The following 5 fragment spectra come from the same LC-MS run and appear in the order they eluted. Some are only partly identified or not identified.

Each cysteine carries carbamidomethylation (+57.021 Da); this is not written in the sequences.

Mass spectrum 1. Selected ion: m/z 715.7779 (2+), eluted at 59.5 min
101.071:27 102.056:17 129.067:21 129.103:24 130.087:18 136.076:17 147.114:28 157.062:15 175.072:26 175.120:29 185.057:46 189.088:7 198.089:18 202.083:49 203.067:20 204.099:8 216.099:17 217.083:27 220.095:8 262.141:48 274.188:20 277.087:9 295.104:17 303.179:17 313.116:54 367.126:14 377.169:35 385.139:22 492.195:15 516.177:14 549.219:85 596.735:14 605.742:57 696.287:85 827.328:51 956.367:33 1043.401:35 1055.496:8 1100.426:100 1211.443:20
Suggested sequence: N[+0.9840]SQGSEMFGDDDK
Certainty: 0.85
Other possibilities: NSQ[+0.9840]GSEMFGDDDK (prob. 0.10)
These differ only in where the modification sits.
Marked peaks for the leading candidate:
101.071 imm(Q)
102.056 imm(E)
129.103 y1-H2O
130.087 y1-NH3
147.114 y1
175.072 a2
185.057 b2-H2O
189.088 internal SE-CO
198.089 internal SQ-H2O
203.067 b2
216.099 internal SQ
217.083 internal SE
262.141 y2
313.116 b3-H2O
377.169 y3
492.195 y4
549.219 y5
605.742 y11-H2O 2+
696.287 y6
827.328 y7
956.367 y8
1043.401 y9
1100.426 y10

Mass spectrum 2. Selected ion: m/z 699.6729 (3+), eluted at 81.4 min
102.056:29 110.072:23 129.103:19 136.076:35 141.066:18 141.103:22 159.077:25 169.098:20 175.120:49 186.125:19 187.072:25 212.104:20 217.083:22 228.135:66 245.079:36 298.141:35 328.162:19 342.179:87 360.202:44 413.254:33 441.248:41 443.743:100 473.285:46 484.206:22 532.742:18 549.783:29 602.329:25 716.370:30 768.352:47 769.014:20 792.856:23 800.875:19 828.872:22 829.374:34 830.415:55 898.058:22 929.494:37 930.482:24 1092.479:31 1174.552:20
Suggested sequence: INNVPAEGEN[+0.9840]EVNNELANR
Certainty: 0.98
Other possibilities: none
Marked peaks:
102.056 imm(E)
175.120 y1
228.135 b2
298.141 internal PAE
328.162 internal NNV
342.179 b3
360.202 y3
413.254 a4
441.248 b4
473.285 y4
484.206 internal PAEGE
602.329 y5
716.370 y6
828.872 y15 2+
829.374 y15 2+ M+1
830.415 y7
929.494 y8

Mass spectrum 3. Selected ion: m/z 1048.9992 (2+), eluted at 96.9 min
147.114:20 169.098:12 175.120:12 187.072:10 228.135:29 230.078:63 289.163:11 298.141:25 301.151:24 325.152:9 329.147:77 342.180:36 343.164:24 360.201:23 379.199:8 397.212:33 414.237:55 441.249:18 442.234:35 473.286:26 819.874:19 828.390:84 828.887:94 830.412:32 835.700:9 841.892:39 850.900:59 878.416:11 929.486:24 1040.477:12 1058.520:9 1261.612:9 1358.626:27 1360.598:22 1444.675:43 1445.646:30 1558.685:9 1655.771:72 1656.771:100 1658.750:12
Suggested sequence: INN[+0.9840]VPAEGENEVNNELANR
Certainty: 0.55
Other possibilities: INNVPAEGENEVNNELANR via the M+1 peak (prob. 0.20); INNVPAEGEN[+0.9840]EVNNELANR (prob. 0.15)
Marked peaks for the leading candidate:
175.120 y1
228.135 b2
289.163 y2
298.141 internal PAE
325.152 b3-H2O
329.147 internal NN[+0.9840]V
343.164 b3
360.201 y3
397.212 internal VPAE
414.237 a4
442.234 b4
473.286 y4
819.874 y15-NH3 2+
828.390 y15 2+
828.887 y15 2+ M+1
830.412 y7
929.486 y8
1058.520 y9
1358.626 y12
1655.771 y15
1656.771 y15 M+1

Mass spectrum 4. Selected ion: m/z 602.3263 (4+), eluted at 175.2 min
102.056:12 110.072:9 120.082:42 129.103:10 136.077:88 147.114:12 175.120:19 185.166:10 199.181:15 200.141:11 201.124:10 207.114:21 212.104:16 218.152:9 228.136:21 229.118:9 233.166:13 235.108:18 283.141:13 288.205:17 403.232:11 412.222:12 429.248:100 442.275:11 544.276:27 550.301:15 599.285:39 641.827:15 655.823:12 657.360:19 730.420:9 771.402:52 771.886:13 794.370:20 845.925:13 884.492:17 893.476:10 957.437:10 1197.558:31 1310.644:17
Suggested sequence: YALNHPDTVEGLVLINIDPNAK
Certainty: 0.99
Other possibilities: none
Marked peaks:
102.056 imm(E)
110.072 imm(H)
129.103 y1-H2O
136.077 imm(Y)
147.114 y1
200.141 y2-H2O
201.124 y2-NH3
207.114 a2
212.104 internal PN
218.152 y2
228.136 internal LN
229.118 internal VE
235.108 b2
283.141 internal PNA
412.222 y4-NH3
429.248 y4
544.276 y5
655.823 b12 2+
657.360 y6
771.402 y7
884.492 y8
1197.558 b11
1310.644 b12

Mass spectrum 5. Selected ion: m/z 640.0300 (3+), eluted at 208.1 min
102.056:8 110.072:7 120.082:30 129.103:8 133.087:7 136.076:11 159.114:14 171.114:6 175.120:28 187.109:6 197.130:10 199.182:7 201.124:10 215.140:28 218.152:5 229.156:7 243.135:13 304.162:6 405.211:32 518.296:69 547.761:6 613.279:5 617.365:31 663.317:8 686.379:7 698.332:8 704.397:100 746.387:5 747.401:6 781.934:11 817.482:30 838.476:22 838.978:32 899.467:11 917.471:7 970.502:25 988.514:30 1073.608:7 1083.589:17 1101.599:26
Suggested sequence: ELLFREEALLSVLTER
Certainty: 0.99
Other possibilities: none
Marked peaks:
102.056 a1
120.082 imm(F)
159.114 internal SV-CO
175.120 y1
187.109 internal SV
201.124 internal LS
215.140 a2
243.135 b2
304.162 y2
405.211 y3
518.296 y4
617.365 y5
686.379 y6-H2O
704.397 y6
781.934 y13 2+
817.482 y7
838.476 y14 2+
838.978 y14 2+ M+1
899.467 b7-H2O
917.471 b7
970.502 b8-H2O
988.514 b8
1073.608 a9
1083.589 b9-H2O
1101.599 b9

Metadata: The sample was prepared from Homo sapiens. Recorded for this sample: method: Q Exactive, LC-MS/MS. Proteolytic enzyme: trypsin. Spectra were acquired by HCD fragmentation.